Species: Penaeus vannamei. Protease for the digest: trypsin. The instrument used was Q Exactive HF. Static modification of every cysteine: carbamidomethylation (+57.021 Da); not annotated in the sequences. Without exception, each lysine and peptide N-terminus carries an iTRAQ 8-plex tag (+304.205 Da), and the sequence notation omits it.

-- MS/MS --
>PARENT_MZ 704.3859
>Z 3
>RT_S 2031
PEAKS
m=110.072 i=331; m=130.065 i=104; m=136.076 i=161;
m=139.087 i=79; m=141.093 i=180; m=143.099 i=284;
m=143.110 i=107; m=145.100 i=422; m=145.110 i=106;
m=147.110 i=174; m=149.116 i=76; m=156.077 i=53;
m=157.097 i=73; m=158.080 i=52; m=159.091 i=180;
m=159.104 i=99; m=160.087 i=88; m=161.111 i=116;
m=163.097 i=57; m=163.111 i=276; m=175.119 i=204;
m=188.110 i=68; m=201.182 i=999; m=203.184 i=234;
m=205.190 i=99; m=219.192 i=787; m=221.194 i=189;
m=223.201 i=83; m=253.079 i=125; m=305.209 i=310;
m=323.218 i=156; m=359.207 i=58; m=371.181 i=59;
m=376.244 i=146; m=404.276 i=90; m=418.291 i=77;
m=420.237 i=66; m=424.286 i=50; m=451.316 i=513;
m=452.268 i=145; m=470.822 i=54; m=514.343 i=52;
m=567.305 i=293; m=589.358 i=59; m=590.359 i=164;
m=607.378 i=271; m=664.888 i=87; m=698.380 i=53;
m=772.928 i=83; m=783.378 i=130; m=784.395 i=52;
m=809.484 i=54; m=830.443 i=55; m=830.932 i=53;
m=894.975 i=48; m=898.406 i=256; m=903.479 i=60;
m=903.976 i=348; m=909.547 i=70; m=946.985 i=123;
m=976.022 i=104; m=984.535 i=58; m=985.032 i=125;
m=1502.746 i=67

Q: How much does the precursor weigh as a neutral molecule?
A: It is 2110.136 Da, since (m/z − 1.00728) × 3 gives that value.

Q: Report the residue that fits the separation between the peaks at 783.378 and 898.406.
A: Peak-to-peak difference 115.028; matches aspartate (D), residue mass 115.027.

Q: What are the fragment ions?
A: 159.091 -> imm W | 305.209 -> tag ion | 424.286 -> a1 | 451.316 -> y1 | 470.822 -> y3²⁺ | 514.343 -> y4²⁺ | 567.305 -> b2 | 607.378 -> y5²⁺ | 664.888 -> y6²⁺ | 698.380 -> precursor-H2O³⁺ | 772.928 -> y8²⁺ | 783.378 -> b4 | 830.443 -> y9²⁺ | 830.932 -> b9²⁺ | 898.406 -> b5

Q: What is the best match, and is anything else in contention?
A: FDTDDWSGKK (confidence 0.99)

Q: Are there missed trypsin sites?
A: 1 (after K9).

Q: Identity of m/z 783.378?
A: The ion b4 accounts for m/z 783.378: the first 4 residues (FDTD), charge 1+.

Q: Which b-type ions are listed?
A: b2, b4, b5 and b9.